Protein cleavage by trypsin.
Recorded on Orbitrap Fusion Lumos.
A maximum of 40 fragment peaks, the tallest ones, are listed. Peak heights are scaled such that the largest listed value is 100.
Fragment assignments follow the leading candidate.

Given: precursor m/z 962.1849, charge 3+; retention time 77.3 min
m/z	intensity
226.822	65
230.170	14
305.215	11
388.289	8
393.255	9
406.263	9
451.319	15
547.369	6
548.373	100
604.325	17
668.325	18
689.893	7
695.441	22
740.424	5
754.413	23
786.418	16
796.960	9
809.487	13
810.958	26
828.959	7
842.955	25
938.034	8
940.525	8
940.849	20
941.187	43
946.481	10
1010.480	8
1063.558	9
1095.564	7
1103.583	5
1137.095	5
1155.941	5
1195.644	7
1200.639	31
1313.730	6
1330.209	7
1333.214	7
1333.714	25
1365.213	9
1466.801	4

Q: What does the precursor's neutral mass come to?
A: That works out to 2883.533 Da: (m/z − 1.00728) × 3.

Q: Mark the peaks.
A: 305.22 cleaved tag, 406.26 b1, 451.32 y1, 548.37 y2, 604.33 b3-CH4SO, 668.33 b3, 695.44 y3, 786.42 b9(2+), 809.49 y4, 842.96 b10(2+), 938.03 y10(2+), 940.53 y5, 940.85 parent-CH4SO(3+), 941.19 parent-CH4SO(3+) isotope, 946.48 b7-CH4SO, 1010.48 b7, 1095.56 b14(2+), 1103.58 y6, 1200.64 y7, 1313.73 y8

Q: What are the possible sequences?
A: {"[TMTpro]-TM[Oxidation]DIGGDK[TMTpro]ELPYMNFPK[TMTpro]": "99%"}

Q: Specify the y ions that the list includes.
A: y1, y2, y3, y4, y5, y6, y7, y8 and y10.